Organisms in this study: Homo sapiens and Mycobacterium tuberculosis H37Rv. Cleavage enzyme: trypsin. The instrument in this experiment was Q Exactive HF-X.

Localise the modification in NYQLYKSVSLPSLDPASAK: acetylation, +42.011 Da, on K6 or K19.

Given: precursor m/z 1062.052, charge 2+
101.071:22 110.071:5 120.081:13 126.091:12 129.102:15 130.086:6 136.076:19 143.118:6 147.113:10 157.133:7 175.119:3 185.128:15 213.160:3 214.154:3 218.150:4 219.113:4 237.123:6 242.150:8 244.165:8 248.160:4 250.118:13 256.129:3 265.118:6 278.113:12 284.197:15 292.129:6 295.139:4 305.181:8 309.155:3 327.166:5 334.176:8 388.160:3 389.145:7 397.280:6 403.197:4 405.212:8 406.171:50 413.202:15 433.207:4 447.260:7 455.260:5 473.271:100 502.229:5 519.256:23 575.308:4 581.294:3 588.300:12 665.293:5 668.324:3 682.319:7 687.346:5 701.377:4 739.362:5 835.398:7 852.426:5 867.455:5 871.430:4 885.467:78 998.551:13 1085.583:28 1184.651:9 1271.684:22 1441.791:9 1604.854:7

Judged by y5 at 473.271, y9 at 885.467 and y11 at 1085.583, the fit is to K6 and not to K19. The modification is located at K6, i.e. NYQLYK[+42.0106]SVSLPSLDPASAK.

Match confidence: fairly confident
Fragment assignments:
m/z 473.271: y5
m/z 885.467: y9
m/z 406.171: b3
m/z 1085.583: y11
m/z 519.256: b4
m/z 101.071: immonium Q
m/z 1271.684: y13
m/z 136.076: immonium Y
m/z 413.202: PSLD internal
m/z 129.102: y1-H2O
m/z 250.118: a2
m/z 998.551: y10
m/z 588.300: y6
m/z 278.113: b2
m/z 126.091: immonium K(ac)-NH3
m/z 147.113: y1
m/z 1441.791: y14
m/z 1184.651: y12
m/z 405.212: YQL internal
m/z 305.181: y3
m/z 334.176: YK[+42.0106] internal
m/z 242.150: QL internal
m/z 447.260: LYK[+42.0106] internal
m/z 389.145: b3-NH3
m/z 682.319: b5
m/z 835.398: b6-NH3
m/z 1604.854: y15
m/z 130.086: y1-NH3
m/z 292.129: YQ internal
m/z 143.118: immonium K(ac)
m/z 852.426: b6
m/z 665.293: b5-NH3
m/z 867.455: y9-H2O
m/z 502.229: b4-NH3
m/z 455.260: y5-H2O
m/z 327.166: PASA internal
m/z 701.377: y7
m/z 218.150: y2
m/z 214.154: QL-CO internal
m/z 388.160: b3-H2O
m/z 581.294: PSLDPA internal
m/z 256.129: PAS internal